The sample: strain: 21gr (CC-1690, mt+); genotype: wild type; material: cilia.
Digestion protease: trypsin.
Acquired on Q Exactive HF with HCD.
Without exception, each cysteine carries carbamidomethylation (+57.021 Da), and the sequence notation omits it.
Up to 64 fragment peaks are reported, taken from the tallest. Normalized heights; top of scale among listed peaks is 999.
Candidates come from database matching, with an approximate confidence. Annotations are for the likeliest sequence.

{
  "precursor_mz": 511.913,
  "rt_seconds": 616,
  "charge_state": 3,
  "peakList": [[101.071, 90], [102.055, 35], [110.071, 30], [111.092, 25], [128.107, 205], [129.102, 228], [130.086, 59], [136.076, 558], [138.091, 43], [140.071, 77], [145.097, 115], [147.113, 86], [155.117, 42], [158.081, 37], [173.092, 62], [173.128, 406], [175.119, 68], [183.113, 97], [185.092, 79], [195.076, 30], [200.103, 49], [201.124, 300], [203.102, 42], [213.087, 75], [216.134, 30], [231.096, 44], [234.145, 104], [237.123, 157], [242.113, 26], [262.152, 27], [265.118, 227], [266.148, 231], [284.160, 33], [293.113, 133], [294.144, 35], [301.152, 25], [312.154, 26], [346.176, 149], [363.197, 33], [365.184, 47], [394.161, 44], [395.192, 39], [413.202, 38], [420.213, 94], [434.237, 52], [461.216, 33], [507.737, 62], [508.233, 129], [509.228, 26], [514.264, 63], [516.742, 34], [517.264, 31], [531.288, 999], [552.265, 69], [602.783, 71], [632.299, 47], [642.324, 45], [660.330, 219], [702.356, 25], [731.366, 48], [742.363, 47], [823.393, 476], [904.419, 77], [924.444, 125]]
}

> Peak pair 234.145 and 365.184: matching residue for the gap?
The gap equals 131.039 and corresponds to methionine (M), which has a residue mass of 131.040.

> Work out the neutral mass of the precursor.
Applying (m/z − 1.00728) × 3 yields 1532.717 Da.

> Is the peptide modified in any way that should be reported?
No modification to report.

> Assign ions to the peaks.
y1 +K (147.113) | y2 +S (234.145) | y3 +M (365.184) | y6 +HTV (702.356) | y8 +SD (904.419) | y9++ +Q (516.742) | y10++ +A (552.265) | y11++ +T (602.783) | b2 +ET (231.096) | y1-H2O (129.102) | y1-NH3 (130.086) | y2-H2O (216.134) | y9-H2O++ (507.737) | y9-NH3++ (508.233) | b2-H2O (213.087) | b3-H2O (312.154) | b4-H2O (413.202) | a1 (102.055) | a2 (203.102) | imm Q (101.071) | imm H (110.071)

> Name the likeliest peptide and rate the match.
1. ETVTAQSDHTVMSK, probability 0.99
Further peaks fit a co-eluting peptide: VTYEPATSR, charge 2, m/z 512.26; its peaks: y1 (175.119) | b2 (201.124) | y2 (262.152) | y3 (363.197) | y4 (434.237) | y5 (531.288) | y6 (660.330) | y7 (823.393) | y8 (924.444)